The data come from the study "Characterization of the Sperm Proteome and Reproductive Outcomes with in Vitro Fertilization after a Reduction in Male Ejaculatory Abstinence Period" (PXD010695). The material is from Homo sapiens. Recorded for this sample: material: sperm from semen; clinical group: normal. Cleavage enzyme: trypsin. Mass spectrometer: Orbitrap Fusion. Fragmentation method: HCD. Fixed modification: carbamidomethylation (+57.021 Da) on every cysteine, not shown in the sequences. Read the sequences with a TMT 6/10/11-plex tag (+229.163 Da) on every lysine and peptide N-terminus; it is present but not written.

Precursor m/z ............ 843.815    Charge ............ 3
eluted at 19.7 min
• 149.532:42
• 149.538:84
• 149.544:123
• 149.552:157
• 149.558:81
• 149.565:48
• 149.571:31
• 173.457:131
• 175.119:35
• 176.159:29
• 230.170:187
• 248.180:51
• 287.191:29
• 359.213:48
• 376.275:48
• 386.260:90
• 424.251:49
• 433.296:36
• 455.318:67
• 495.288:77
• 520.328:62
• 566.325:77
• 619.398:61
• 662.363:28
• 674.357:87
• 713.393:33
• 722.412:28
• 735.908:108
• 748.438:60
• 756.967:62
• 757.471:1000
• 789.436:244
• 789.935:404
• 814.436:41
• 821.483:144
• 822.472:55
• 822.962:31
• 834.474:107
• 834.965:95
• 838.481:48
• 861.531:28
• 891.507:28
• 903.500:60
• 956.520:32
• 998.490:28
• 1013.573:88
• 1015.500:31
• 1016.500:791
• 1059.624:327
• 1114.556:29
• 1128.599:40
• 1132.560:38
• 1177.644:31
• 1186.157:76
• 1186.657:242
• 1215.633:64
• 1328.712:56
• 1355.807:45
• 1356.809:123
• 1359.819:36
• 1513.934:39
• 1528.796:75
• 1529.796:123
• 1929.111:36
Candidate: GHAAFTSDPKPTIEVSGK
Certainty: 0.99
Mods: only the fixed ones
Chemical formula: C105[13C]12H188N25[15N]3O33
Backbone bonds with an ion: 14 of 17
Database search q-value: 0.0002
Protein's organism: Homo sapiens
Observed mass: 2528.423 Da
Residues the ladder does not order: S7-D8, P9-K10, P11-T12
Fragment ions: 230.170 = cleaved tag; 287.191 = b1; 376.275 = y1; 424.251 = b2; 433.296 = y2; 455.318 = int(PK); 495.288 = b3; 520.328 = y3; 566.325 = b4; 619.398 = y4; 713.393 = b5; 735.908 = b10 2+; 748.438 = y5; 757.471 = y10 2+; 814.436 = b6; 834.965 = b12 2+; 861.531 = y6; 891.507 = b13 2+; 998.490 = b8-H2O; 1016.500 = b8; 1059.624 = y8; 1513.934 = y10